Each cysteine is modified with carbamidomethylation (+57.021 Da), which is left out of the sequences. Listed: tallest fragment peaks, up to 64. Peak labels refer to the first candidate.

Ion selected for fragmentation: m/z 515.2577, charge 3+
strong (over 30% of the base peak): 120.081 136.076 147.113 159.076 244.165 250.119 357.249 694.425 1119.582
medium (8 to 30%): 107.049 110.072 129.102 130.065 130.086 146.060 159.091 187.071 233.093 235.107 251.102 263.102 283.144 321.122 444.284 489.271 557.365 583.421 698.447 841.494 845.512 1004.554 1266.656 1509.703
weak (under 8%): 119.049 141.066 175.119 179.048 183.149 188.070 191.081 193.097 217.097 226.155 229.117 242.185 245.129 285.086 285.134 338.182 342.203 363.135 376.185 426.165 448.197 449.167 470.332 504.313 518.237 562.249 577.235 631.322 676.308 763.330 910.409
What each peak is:
147.113: y1+ +K
357.249: y3+ +PL
444.284: y4+ +S
557.365: y5+ +L
694.425: y6+ +H
841.494: y7+ +F
1004.554: y8+ +Y
1119.582: y9+ +D
1266.656: y10+ +F
129.102: y1-H2O+
130.086: y1-NH3+
242.185: y2-H2O+
250.119: a2+
235.107: FD-CO internal
263.102: FD internal
285.134: FH internal
338.182: HLS internal
426.165: YFD internal
448.197: YFH internal
110.072: imm. H
120.081: imm. F
136.076: imm. Y
Best candidate: NYFDYFHLSPLK
Confidence: high
Formula: C76H102N16O19; Calculated monoisotopic mass: 1542.7507 Da; From protein: Tudor domain-containing protein (NEMVEDRAFT_v1g246510, A7SP53); Residues: 3183-3194; Taxon: Nematostella vectensis; Stretches of unproven order: N1-Y2, P10-L11

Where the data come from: The sample originates from Nematostella vectensis. Enzyme: trypsin. The data come from Q Exactive. Processing: isotope clusters collapsed and converted to charge 1; other peaks left as measured.